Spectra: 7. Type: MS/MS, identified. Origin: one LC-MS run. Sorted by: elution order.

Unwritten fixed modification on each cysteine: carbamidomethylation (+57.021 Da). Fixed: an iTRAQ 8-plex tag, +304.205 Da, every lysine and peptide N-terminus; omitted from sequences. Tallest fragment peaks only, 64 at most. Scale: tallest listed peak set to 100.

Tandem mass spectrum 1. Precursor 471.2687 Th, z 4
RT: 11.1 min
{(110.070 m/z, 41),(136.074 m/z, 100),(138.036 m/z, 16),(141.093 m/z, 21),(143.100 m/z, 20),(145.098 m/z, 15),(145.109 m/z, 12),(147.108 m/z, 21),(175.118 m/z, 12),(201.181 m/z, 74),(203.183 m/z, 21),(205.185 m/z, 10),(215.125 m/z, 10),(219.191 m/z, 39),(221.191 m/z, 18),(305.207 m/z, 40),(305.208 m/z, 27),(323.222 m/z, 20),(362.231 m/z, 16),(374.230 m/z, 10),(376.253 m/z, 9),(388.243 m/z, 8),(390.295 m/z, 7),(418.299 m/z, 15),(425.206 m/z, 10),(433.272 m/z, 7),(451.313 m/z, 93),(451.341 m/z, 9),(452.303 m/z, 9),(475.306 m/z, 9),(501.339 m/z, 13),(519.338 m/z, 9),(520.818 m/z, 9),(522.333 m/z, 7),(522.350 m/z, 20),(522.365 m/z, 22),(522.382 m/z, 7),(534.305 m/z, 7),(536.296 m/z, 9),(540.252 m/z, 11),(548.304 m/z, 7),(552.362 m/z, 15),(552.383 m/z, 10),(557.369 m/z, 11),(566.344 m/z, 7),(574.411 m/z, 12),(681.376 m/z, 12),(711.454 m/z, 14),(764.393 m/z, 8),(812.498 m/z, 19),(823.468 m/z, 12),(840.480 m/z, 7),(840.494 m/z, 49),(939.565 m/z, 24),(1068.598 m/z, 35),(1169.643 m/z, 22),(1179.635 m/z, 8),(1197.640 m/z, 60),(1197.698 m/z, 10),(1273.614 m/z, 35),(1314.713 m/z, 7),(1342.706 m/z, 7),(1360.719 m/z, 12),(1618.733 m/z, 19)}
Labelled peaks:
y1 451.313
y2 522.350
b1 418.299
b3 711.454
b4 840.494
b5 939.565
b6 1068.598
b7 1197.640
b8 1360.719
b2-NH3 557.369
b4-NH3 823.468
b7-H2O 1179.635
b8-H2O 1342.706
a1 390.295
a4 812.498
a7 1169.643
immonium H 110.070
immonium Y 136.074
whole tag 305.208
Shortlist:
  LRHEVEEYAK | firm, 99%

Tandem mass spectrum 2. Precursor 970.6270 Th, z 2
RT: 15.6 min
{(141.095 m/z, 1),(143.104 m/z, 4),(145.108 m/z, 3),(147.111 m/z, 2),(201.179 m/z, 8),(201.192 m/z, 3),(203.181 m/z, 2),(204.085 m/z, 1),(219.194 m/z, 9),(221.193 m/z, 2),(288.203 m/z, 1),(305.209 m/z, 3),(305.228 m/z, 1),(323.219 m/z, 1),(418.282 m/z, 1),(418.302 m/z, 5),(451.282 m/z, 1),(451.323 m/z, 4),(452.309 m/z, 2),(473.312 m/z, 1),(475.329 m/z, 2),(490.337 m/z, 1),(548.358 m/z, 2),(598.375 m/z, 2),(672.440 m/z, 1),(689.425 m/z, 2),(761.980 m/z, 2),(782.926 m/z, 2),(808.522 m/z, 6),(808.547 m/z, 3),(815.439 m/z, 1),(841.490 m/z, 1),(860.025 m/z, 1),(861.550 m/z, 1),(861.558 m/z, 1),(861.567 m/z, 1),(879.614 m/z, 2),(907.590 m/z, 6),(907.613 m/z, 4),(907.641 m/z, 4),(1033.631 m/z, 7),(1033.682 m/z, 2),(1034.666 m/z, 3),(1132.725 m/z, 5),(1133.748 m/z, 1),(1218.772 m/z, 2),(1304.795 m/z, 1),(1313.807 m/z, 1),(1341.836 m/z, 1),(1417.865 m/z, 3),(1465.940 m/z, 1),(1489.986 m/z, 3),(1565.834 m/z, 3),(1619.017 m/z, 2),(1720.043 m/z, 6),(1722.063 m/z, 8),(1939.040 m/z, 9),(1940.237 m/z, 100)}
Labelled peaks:
y1 451.323
y2 598.375
y4 808.522
y6 1033.631
y7 1465.940
y8++ 761.980
b1 418.302
b3 907.613
b5 1132.725
a3 879.614
prec 1940.237
Shortlist:
  IGKPQPLFK | good, 90%

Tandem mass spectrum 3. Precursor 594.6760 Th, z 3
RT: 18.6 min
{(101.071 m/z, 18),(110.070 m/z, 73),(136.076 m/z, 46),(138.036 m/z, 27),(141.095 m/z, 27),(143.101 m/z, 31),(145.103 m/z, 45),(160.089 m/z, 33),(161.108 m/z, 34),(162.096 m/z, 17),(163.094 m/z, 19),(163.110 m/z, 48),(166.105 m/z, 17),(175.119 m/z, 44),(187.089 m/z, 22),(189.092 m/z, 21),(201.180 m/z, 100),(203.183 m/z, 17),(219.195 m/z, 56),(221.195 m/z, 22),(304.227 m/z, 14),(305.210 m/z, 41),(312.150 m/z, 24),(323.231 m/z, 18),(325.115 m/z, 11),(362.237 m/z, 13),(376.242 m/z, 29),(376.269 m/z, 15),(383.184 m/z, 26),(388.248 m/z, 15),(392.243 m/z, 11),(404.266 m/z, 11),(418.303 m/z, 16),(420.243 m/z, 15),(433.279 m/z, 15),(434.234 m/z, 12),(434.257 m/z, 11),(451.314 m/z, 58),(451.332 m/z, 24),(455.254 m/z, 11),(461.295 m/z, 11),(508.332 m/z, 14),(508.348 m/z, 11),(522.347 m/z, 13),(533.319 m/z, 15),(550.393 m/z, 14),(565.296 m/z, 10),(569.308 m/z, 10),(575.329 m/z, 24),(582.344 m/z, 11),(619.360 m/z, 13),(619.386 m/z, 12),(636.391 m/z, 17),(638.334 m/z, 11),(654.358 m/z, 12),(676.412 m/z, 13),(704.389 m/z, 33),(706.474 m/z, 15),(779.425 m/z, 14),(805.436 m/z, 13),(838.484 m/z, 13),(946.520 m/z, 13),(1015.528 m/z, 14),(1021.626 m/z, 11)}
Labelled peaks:
y1 451.314
y2 508.332
y3 636.391
b1 376.242
b3 575.329
b4 704.389
b6 946.520
y3-NH3 619.360
b7-H2O 1015.528
immonium Q 101.071
whole tag 305.210
Shortlist:
  AAQELESIQGK | good, 90%

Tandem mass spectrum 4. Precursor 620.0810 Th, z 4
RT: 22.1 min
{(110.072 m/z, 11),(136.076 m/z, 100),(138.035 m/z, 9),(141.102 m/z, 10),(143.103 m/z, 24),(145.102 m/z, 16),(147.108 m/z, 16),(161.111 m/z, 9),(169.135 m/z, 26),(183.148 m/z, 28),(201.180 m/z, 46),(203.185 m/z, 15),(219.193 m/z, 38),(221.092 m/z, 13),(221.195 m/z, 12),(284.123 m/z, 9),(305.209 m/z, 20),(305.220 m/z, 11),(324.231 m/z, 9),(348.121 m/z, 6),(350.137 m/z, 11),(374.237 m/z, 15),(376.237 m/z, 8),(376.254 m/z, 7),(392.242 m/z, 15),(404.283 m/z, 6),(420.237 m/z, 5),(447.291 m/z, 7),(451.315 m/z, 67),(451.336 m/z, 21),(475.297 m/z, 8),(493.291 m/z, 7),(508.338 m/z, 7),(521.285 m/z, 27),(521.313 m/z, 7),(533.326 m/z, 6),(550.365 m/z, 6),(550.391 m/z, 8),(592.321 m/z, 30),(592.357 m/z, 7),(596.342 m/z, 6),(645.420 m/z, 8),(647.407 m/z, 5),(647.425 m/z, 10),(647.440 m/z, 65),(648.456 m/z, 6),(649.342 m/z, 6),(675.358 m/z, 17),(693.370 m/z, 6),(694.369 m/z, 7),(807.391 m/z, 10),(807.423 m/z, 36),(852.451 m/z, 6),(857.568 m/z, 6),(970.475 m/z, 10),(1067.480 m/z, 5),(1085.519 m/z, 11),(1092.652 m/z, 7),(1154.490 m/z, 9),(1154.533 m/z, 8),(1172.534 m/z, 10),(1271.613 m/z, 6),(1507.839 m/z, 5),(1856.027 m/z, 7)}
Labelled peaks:
y1 451.315
y2 550.391
y3 647.440
y5 857.568
y11 1507.839
b1 392.242
b2 521.285
b3 592.321
b4 693.370
b5 807.423
b6 970.475
b7 1085.519
b8 1172.534
b9 1271.613
b4-H2O 675.358
b7-H2O 1067.480
b8-H2O 1154.533
a2 493.291
int. YG 221.092
int. GEP 284.123
immonium Y 136.076
whole tag 305.209
Shortlist:
  SEATNYDSVYGEPIPVK | firm, 99%

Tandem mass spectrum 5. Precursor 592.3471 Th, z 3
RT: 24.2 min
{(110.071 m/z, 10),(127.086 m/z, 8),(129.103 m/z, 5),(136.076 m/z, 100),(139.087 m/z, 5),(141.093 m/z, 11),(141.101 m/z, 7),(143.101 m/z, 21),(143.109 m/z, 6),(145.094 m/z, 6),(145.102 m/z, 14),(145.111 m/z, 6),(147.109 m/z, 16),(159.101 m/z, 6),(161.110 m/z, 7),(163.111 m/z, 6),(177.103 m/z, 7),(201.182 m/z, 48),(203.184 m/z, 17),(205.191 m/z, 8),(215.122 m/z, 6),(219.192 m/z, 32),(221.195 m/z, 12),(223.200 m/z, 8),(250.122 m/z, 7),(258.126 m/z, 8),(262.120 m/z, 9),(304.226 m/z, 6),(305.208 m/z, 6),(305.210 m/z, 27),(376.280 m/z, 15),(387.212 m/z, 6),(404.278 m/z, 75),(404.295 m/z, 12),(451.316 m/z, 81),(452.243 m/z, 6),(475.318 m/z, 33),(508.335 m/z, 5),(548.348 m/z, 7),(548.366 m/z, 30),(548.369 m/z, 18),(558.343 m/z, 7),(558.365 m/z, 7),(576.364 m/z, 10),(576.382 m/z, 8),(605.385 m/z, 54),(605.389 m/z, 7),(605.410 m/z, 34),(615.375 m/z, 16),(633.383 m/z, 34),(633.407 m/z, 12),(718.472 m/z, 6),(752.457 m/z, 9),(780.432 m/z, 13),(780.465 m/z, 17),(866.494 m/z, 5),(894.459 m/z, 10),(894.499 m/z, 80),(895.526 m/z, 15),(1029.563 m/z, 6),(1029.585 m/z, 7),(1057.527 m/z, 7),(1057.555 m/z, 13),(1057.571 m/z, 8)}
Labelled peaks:
y1 451.316
y2 548.369
y3 605.389
y4 718.472
b1 404.278
b2 475.318
b3 576.364
b4 633.383
b6 894.499
b7 1057.555
b4-H2O 615.375
a1 376.280
a6 866.494
a7 1029.563
int. FN 262.120
immonium Y 136.076
whole tag 305.210
Shortlist:
  VATGFNYLGPK | firm, 99%

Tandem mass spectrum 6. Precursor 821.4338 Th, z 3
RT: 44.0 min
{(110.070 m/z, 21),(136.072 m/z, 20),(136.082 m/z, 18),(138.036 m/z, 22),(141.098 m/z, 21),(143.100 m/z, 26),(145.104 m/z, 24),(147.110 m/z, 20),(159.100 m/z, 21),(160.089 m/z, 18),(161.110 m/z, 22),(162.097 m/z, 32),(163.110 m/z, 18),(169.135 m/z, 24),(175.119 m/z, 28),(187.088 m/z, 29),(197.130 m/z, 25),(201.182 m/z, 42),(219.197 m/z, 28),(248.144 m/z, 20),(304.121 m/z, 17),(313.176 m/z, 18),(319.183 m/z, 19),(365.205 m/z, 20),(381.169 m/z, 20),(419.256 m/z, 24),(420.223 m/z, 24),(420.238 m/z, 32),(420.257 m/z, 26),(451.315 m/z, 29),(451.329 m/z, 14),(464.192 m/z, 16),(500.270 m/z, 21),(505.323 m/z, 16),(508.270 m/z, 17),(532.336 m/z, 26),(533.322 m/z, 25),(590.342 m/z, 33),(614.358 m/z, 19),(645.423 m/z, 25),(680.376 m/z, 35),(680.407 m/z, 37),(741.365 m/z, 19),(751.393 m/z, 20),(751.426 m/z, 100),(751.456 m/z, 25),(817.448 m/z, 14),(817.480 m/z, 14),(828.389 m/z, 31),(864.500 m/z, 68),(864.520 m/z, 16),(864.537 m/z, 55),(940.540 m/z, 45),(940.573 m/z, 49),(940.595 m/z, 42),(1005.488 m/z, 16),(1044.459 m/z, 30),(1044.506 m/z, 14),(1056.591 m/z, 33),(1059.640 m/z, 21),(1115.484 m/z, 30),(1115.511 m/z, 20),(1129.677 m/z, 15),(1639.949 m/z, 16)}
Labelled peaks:
y1 175.119
y3++ 160.089
y4 420.223
y7 741.365
y8 828.389
y10 1044.459
y11 1115.484
b1 420.238
b2 533.322
b4 751.426
b5 864.520
b8-H2O 1129.677
a2 505.323
Shortlist:
  DIFAIPVSTVASESSFSTSGR | firm, 99%

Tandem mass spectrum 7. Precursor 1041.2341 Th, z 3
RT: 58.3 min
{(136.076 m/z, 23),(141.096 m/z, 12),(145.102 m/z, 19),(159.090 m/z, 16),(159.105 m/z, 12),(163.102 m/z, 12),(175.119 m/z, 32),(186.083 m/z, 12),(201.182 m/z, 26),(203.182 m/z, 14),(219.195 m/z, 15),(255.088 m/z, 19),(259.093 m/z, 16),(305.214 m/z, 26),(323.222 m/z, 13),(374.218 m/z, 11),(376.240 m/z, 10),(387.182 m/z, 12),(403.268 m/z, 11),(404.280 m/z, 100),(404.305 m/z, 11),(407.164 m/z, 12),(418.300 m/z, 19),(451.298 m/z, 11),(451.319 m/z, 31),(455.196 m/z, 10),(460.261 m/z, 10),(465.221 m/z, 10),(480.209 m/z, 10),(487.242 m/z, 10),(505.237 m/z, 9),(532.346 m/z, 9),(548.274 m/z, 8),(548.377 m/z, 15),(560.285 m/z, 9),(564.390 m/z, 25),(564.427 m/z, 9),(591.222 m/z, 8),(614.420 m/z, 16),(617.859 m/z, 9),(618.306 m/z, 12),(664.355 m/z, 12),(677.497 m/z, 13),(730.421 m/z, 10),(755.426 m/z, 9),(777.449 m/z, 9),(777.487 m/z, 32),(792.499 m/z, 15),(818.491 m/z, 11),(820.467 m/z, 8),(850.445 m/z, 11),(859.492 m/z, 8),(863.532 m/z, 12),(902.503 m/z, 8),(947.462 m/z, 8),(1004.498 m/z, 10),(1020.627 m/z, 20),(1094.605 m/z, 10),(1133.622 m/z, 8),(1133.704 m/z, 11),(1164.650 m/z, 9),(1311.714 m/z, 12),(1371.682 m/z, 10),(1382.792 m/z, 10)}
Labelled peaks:
y1 451.319
y3 677.497
y4 792.499
y8 1164.650
y9 1311.714
b1 404.280
b3 614.420
b4 777.487
int. PLYW 560.285
immonium Y 136.076
immonium W 159.090
whole tag 305.214
Shortlist:
  VPLYWGITADGYVAFADDADILK | good, 90%

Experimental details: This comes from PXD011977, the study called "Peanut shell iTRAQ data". The sample was taken from Arachis hypogaea. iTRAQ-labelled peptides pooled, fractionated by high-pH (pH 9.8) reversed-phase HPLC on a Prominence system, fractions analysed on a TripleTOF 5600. Peptides were generated by digestion with trypsin. Instrument: TripleTOF 5600.